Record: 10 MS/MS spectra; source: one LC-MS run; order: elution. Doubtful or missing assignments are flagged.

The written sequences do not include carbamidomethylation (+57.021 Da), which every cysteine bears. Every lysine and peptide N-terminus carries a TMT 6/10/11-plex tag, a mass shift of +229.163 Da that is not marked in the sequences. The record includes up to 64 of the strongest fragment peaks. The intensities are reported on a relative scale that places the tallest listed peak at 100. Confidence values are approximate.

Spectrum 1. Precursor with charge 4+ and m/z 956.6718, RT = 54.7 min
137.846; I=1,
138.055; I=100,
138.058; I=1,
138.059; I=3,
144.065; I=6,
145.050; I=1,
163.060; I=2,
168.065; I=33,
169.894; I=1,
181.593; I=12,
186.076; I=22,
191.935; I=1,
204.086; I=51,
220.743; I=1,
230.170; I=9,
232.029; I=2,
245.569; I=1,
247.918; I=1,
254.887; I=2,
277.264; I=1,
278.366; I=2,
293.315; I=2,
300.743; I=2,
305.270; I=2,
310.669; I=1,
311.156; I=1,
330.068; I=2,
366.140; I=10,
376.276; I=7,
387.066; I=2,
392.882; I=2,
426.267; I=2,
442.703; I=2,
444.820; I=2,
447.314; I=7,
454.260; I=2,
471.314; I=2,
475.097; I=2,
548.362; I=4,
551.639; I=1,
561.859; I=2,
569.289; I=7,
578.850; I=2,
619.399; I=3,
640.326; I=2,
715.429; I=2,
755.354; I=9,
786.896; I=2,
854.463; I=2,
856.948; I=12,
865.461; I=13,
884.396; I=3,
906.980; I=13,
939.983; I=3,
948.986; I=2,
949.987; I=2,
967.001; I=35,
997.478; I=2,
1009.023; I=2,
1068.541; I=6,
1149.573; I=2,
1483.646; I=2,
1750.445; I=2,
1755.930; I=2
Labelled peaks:
376.276 y1
447.314 y2
548.362 y3
619.399 y4
454.260 b2
569.289 b3
640.326 b4
755.354 b5
884.396 b6
442.703 b6^2
997.478 b7
715.429 y5-H2O
426.267 a2
138.055 ox HexNAc fragment
144.065 ox HexNAc fragment
168.065 ox HexNAc-2H2O
186.076 ox HexNAc-H2O
204.086 ox HexNAc
366.140 ox HexHexNAc
865.461 Y0^2
967.001 Y1^2
1068.541 Y2^2
1149.573 Y3^2
230.170 cleaved tag
Candidate: SHDADELNATAK carrying about 2093 Da of N-glycan of unsettled composition, taking the precursor as the M+1 isotope peak (prob. 90%)

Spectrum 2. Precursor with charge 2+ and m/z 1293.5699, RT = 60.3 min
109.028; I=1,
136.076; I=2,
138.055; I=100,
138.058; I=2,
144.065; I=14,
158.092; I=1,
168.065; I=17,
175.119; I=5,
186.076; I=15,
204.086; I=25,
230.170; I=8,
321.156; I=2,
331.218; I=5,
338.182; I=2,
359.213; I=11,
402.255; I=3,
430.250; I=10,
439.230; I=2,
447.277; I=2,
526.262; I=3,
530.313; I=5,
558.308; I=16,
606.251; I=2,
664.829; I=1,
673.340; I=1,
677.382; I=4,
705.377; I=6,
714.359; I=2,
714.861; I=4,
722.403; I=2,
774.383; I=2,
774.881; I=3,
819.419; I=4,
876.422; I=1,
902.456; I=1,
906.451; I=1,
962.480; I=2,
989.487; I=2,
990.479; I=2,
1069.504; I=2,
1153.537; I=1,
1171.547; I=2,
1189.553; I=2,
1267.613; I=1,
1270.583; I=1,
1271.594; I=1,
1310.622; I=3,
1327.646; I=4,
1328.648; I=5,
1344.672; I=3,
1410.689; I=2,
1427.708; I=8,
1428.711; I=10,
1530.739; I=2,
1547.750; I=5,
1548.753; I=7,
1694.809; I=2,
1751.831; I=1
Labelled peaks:
175.119 y1
338.182 y2
439.230 y3
526.262 y4
359.213 b1
430.250 b2
558.308 b3
705.377 b4
819.419 b5
906.451 b6
158.092 y1-NH3
321.156 y2-NH3
989.487 b7-H2O
990.479 b7-NH3
1153.537 b8-NH3
331.218 a1
402.255 a2
530.313 a3
677.382 a4
138.055 ox HexNAc fragment
144.065 ox HexNAc fragment
168.065 ox HexNAc-2H2O
186.076 ox HexNAc-H2O
204.086 ox HexNAc
774.383 Y1^2
1344.672 Y0
1547.750 Y1
136.076 immonium Y
230.170 cleaved tag
774.881 Y1^2+i
1548.753 Y1+i
Candidate: EAQFNSTYR plus an N-glycan near 1241 Da; its composition is open (prob. 90%)

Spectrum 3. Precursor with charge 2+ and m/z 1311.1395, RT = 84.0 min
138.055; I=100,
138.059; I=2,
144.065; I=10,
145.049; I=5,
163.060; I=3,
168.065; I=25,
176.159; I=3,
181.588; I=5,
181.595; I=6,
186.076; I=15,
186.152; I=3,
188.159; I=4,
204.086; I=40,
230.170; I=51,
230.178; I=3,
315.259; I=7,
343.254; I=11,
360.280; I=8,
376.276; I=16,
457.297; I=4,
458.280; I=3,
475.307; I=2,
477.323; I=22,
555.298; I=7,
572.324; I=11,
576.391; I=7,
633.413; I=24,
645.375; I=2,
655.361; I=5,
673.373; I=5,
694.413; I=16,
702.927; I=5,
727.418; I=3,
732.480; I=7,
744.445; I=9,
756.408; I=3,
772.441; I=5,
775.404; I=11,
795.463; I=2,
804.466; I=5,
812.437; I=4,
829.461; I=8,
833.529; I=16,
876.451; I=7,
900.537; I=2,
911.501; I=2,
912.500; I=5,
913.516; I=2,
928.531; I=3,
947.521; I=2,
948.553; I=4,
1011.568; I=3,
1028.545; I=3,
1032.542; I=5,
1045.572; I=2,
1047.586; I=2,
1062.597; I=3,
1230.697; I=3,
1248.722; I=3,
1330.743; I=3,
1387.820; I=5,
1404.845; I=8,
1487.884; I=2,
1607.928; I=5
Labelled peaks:
376.276 y1
477.323 y2
576.391 y3
633.413 y4
732.480 y5
833.529 y6
948.553 y7
1062.597 y8
343.254 b1
457.297 b2
572.324 b3
673.373 b4
772.441 b5
829.461 b6
928.531 b7
1045.572 y8-NH3
555.298 b3-NH3
655.361 b4-H2O
812.437 b6-NH3
911.501 b7-NH3
1011.568 b8-H2O
315.259 a1
645.375 a4
744.445 a5
900.537 a7
138.055 ox HexNAc fragment
144.065 ox HexNAc fragment
168.065 ox HexNAc-2H2O
186.076 ox HexNAc-H2O
204.086 ox HexNAc
702.927 Y0^2
804.466 Y1^2
1404.845 Y0
1607.928 Y1
230.170 cleaved tag
Candidate: LN[+1216.4229]DTVGVTK (prob. 90%)
Calculated monoisotopic mass: 2620.2618 Da
Precursor error: +1.0 ppm

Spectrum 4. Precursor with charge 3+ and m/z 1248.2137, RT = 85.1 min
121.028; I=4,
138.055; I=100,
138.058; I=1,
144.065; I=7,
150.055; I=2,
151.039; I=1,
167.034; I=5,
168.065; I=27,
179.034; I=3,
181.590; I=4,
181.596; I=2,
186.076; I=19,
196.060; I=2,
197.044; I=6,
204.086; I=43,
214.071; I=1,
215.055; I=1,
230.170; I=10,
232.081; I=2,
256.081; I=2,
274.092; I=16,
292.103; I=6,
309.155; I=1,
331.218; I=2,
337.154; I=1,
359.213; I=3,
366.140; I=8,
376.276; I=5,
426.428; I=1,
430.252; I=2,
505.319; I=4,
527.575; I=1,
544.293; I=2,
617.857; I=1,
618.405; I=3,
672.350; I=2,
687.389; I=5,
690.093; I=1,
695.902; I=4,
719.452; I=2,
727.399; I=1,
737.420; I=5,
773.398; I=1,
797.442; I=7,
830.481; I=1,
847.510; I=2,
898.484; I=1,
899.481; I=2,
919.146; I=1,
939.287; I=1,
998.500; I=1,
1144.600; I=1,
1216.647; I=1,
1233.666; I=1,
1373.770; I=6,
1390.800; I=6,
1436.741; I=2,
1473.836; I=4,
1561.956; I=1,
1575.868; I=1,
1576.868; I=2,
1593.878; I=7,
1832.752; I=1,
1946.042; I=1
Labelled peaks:
376.276 y1
505.319 y2
618.405 y3
719.452 y4
847.510 y5
359.213 b1
430.252 b2
544.293 b3
672.350 b4
773.398 b5
830.481 y5-NH3
998.500 b7-NH3
331.218 a1
138.055 ox HexNAc fragment
144.065 ox HexNAc fragment
168.065 ox HexNAc-2H2O
186.076 ox HexNAc-H2O
204.086 ox HexNAc
274.092 ox NeuAc-H2O
292.103 ox NeuAc
366.140 ox HexHexNAc
695.902 Y0^2
797.442 Y1^2
1390.800 Y0
1593.878 Y1
230.170 cleaved tag
Candidate: EANQTLEK, glycosylated (about 2352 Da of glycan, composition uncertain) (prob. 90%)

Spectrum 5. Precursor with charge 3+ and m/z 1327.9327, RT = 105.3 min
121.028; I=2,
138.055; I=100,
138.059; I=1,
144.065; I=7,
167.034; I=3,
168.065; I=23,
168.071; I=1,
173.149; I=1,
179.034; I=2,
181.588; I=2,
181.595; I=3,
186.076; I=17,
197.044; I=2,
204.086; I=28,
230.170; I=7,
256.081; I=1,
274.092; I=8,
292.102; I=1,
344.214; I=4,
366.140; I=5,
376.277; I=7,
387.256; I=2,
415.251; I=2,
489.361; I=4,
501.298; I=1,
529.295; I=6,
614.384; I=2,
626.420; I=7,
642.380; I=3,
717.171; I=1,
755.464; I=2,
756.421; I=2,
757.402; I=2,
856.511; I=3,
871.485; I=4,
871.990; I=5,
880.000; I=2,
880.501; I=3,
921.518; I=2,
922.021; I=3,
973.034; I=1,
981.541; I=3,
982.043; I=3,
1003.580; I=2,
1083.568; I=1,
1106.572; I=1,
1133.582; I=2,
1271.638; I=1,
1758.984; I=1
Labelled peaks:
376.277 y1
489.361 y2
626.420 y3
755.464 y4
856.511 y5
1003.580 y6
344.214 b1
415.251 b2
529.295 b3
642.380 b4
756.421 b5
1133.582 b8
387.256 a2
501.298 a3
614.384 a4
138.055 ox HexNAc fragment
144.065 ox HexNAc fragment
168.065 ox HexNAc-2H2O
186.076 ox HexNAc-H2O
204.086 ox HexNAc
366.140 ox HexHexNAc
880.000 Y0^2
981.541 Y1^2
1758.984 Y0
230.170 cleaved tag
880.501 Y0^2+i
982.043 Y1^2+i
Candidate: NANLNFTEHLK carrying about 2223 Da of N-glycan of unsettled composition (prob. 90%)

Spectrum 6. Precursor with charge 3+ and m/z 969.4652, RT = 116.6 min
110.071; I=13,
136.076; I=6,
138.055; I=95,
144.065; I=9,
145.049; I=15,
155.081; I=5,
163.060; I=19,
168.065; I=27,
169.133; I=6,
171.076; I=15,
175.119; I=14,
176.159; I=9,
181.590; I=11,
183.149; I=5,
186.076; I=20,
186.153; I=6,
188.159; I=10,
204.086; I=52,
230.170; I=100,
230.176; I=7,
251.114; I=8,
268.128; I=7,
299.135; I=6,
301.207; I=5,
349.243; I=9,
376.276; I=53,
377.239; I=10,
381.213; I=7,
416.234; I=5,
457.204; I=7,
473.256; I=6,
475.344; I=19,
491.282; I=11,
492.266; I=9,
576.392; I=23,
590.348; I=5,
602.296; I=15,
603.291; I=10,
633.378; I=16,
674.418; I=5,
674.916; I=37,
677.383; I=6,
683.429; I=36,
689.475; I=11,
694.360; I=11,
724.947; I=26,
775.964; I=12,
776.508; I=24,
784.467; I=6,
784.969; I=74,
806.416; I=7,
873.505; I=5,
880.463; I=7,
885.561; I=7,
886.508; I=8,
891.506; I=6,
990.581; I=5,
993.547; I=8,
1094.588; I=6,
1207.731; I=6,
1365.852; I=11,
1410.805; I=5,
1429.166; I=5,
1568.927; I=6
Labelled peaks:
376.276 y1
475.344 y2
576.392 y3
689.475 y4
776.508 y5
377.239 b1
491.282 b2
590.348 b3
677.383 b4
891.506 b6
990.581 b7
873.505 b6-H2O
349.243 a1
138.055 ox HexNAc fragment
144.065 ox HexNAc fragment
168.065 ox HexNAc-2H2O
186.076 ox HexNAc-H2O
204.086 ox HexNAc
683.429 Y0^2
784.969 Y1^2
886.508 Y2^2
1365.852 Y0
1568.927 Y1
230.170 cleaved tag
Candidate: FN[+1540.5285]VSLTVK (prob. 90%)
Calculated monoisotopic mass: 2905.3718 Da
Precursor error: +0.7 ppm

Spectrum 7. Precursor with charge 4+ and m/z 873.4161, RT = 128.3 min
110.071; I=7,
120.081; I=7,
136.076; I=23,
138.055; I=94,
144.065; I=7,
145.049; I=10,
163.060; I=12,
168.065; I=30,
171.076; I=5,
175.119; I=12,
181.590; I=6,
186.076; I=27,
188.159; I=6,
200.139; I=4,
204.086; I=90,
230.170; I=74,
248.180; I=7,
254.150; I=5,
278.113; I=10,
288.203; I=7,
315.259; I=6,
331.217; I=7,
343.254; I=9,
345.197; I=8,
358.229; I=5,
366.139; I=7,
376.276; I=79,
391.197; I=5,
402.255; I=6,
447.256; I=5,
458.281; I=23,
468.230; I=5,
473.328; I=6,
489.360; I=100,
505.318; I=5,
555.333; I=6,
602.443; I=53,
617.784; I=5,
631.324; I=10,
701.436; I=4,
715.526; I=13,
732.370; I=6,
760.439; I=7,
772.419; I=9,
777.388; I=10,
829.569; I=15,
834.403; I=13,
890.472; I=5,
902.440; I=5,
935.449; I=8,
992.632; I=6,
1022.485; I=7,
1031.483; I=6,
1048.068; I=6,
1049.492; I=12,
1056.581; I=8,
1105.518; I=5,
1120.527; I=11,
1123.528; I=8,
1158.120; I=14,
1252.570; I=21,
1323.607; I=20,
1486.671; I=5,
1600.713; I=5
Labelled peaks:
376.276 y1
489.360 y2
602.443 y3
715.526 y4
829.569 y5
992.632 y6
331.217 b1
402.255 b2
631.324 b4
732.370 b5
1049.492 b8
1120.527 b9
902.440 b7-H2O
1031.483 b8-H2O
138.055 ox HexNAc fragment
144.065 ox HexNAc fragment
168.065 ox HexNAc-2H2O
186.076 ox HexNAc-H2O
204.086 ox HexNAc
366.139 ox HexHexNAc
772.419 Y1^3
1056.581 Y0^2
1158.120 Y1^2
278.113 int(YN)
391.197 int(YNL)
136.076 immonium Y
230.170 cleaved tag
Candidate: TAN[+1378.4757]DTSTEAYNLLLK (prob. 90%)
Calculated monoisotopic mass: 3489.6273 Da
Precursor error: +2.3 ppm

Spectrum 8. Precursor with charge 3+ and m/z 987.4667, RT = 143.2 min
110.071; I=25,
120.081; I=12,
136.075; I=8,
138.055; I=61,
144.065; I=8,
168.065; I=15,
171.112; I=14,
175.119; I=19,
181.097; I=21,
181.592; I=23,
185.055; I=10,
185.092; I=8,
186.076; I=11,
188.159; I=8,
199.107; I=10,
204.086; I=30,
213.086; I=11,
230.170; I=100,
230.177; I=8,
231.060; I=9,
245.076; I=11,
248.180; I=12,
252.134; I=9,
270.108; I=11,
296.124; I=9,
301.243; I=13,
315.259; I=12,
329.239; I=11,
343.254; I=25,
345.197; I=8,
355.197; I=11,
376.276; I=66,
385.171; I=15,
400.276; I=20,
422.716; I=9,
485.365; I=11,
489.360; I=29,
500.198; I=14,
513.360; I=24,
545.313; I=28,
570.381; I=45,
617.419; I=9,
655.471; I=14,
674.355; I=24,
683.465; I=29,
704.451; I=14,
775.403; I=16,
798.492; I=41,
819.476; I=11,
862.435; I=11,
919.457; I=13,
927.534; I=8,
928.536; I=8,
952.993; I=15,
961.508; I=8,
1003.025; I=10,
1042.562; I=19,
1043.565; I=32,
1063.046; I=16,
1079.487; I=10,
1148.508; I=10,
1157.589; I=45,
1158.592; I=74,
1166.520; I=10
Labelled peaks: no assignments
Candidate: unknown

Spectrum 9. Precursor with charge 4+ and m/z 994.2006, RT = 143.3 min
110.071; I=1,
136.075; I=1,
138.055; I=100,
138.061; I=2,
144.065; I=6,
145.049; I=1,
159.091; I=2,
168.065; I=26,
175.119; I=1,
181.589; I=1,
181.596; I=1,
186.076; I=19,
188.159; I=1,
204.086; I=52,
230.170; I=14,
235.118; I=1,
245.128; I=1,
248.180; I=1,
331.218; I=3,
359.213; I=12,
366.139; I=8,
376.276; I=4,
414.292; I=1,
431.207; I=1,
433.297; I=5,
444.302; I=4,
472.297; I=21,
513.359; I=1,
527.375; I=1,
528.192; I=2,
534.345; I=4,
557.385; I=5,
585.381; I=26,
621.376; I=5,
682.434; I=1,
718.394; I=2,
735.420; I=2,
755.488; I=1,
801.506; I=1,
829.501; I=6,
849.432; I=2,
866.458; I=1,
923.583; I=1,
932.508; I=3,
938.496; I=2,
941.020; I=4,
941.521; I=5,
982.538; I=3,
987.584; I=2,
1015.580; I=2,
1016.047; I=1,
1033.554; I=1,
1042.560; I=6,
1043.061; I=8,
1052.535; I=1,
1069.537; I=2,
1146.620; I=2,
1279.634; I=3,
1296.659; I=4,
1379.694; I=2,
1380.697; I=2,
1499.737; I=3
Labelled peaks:
376.276 y1
433.297 y2
534.345 y3
621.376 y4
735.420 y5
866.458 y6
1052.535 y7
1296.659 y9
359.213 b1
472.297 b2
585.381 b3
682.434 b4
829.501 b5
1015.580 b6
1146.620 b7
718.394 y5-NH3
849.432 y6-NH3
1279.634 y9-NH3
331.218 a1
444.302 a2
557.385 a3
801.506 a5
987.584 a6
138.055 ox HexNAc fragment
144.065 ox HexNAc fragment
168.065 ox HexNAc-2H2O
186.076 ox HexNAc-H2O
204.086 ox HexNAc
366.139 ox HexHexNAc
528.192 ox Hex2HexNAc
941.020 Y0^2
1042.560 Y1^2
245.128 int(PF)
431.207 int(PFW)
159.091 immonium W
230.170 cleaved tag
941.521 Y0^2+i
1043.061 Y1^2+i
Candidate: ELLPFWMNSTGK with an N-glycan of about 2093 Da, composition not settled (prob. 90%)

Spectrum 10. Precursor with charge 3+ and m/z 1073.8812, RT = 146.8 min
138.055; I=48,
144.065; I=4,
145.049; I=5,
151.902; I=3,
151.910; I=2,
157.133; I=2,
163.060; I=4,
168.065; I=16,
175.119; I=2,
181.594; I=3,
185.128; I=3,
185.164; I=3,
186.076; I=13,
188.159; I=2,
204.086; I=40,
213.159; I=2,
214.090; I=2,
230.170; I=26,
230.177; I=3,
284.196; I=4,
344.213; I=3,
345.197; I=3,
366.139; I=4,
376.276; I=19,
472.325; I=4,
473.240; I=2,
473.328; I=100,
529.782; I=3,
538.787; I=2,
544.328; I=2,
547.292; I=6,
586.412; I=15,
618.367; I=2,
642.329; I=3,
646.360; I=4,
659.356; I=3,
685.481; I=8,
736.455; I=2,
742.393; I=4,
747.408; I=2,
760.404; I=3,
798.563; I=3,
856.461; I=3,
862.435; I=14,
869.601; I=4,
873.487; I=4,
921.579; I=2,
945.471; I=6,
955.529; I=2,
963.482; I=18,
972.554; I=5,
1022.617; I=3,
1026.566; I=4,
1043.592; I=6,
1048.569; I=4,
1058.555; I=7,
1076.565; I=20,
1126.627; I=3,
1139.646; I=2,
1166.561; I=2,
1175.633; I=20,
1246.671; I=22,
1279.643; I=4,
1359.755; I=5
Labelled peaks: no assignments
Candidate: unidentified

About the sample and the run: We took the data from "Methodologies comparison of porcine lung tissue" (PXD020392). The sample was prepared from Sus scrofa domesticus. Sample conditions: material: lung tissue; tmt mix: control and hydrogen sulfide inhalation lung samples; fraction: fraction 4. Digestion of the proteins employed trypsin. Instrument: Orbitrap Fusion Lumos (fragmentation by HCD).